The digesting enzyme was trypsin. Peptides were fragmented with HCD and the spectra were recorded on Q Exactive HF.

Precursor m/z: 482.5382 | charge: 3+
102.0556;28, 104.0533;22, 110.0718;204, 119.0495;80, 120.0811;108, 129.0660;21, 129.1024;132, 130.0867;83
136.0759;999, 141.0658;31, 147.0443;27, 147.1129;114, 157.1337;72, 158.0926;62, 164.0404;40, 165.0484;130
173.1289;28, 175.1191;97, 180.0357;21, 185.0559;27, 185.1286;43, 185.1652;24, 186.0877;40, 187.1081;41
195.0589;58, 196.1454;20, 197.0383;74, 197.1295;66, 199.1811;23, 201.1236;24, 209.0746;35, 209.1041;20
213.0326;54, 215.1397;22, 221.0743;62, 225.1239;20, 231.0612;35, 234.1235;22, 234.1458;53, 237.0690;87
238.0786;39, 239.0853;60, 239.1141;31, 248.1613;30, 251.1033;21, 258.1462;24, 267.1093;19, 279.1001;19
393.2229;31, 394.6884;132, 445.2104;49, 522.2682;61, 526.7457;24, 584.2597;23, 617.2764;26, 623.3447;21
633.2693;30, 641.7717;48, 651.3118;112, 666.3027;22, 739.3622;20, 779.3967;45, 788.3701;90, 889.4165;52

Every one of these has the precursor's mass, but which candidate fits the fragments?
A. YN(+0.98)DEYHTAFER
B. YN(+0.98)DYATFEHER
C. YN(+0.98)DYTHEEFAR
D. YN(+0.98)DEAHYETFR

Answer C: YN(+0.98)DYTHEEFAR. Matched b and y ions by option: 6 for A, 7 for B, 12 for C and 5 for D.

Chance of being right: 0.99
Fragment ions:
102.0556 → immonium E
110.0718 → immonium H
120.0811 → immonium F
136.0759 → immonium Y
158.0926 → y1-NH3
175.1191 → y1
231.0612 → int. N(+0.98)D
239.1141 → int. TH
251.1033 → a2
267.1093 → int. HE
279.1001 → b2
393.2229 → y3
394.6884 → y6²⁺
445.2104 → y7²⁺
522.2682 → y4
526.7457 → y8²⁺
584.2597 → y9²⁺
641.7717 → y10²⁺
651.3118 → y5
788.3701 → y6
889.4165 → y7